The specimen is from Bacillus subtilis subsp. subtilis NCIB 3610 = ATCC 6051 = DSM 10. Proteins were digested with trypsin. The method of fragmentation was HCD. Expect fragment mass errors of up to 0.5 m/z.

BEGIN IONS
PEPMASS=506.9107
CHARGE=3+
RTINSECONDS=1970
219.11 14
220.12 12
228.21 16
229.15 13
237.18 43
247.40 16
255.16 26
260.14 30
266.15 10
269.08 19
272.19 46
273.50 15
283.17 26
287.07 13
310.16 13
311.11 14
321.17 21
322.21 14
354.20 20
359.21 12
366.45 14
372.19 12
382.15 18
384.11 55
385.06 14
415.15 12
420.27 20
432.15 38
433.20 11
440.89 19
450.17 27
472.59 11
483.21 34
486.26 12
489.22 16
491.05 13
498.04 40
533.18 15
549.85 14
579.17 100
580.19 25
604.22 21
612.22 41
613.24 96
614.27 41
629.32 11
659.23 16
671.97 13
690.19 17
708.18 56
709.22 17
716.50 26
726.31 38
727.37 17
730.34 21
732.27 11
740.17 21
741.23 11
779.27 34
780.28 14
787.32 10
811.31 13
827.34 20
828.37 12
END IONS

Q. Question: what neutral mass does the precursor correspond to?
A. The value is 1517.710 Da, the product of (m/z − 1.00728) and 3.

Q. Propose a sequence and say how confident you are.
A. VHFVEQAEFC(+57.02)PR
Conf.: 0.99

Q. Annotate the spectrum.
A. 237.18: b2; 272.19: y2; 384.11: b3; 385.06: b3 iso1; 432.15: y3; 433.20: y3 iso1; 483.21: b4; 579.17: y4; 580.19: y4 iso1; 612.22: b5; 690.19: y5-H2O; 708.18: y5; 709.22: y5 iso1; 779.27: y6; 780.28: y6 iso1; 811.31: b7

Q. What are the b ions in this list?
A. b2, b3, b4, b5 and b7.

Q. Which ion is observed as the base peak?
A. That's y4 at m/z 579.17, in other words the last 4 residues (FCPR), charge 1+.

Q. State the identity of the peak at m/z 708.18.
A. The ion y5 accounts for m/z 708.18: the last 5 residues (EFCPR), charge 1+.

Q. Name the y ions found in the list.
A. y2, y3, y4, y5 and y6.